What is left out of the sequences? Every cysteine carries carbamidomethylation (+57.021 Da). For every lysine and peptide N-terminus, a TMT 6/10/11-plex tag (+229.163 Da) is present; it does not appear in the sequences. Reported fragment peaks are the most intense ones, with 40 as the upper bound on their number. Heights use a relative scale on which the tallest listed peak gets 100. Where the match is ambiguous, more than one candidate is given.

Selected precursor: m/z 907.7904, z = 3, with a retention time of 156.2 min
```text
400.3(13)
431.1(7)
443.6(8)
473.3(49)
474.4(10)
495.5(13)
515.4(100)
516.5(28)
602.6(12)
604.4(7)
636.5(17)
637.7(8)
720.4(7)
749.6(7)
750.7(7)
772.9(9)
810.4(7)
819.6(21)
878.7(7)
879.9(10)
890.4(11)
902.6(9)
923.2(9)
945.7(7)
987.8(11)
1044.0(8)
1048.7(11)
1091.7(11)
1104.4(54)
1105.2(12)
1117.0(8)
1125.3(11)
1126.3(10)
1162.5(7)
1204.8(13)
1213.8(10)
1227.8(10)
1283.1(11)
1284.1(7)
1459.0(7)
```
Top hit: LGDGLFLQCCEEVAELYPK with a sodium ion in place of a proton (+21.982 Da) (unlocalised) (0.40); something unlisted (0.60)
Assignments:
y2 473.3
y3 636.5
y4 749.6
y7 1048.7
y16^2 1104.4
b2 400.3
b3 515.4
b11^2 772.9
b17^2 1125.3
y12-H2O^2 879.9
y2 isotope 474.4
b3 isotope 516.5
y3 isotope 637.7

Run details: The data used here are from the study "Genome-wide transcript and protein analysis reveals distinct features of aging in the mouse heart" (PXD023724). Species sampled: Mus musculus. Cross-sectional aging study of hearts from genetically diverse Diversity Outbred mice at 6, 12 and 18 months of age, combining transcriptome and TMT proteome data to find age-related changes and genetic loci modulating them. Ten mice of mixed age and sex were labelled per TMT 10-plex batch, and each batch was fractionated. The sample: strain: Diversity Outbred; material: heart; mixed in run: 10 mice of ages 6, 12 and 18 months, both sexes. The enzyme used for digestion was trypsin. Instrument used: Orbitrap Fusion. Fragmentation used: CID. Fragments were measured at unit resolution, so match them within 0.5 m/z.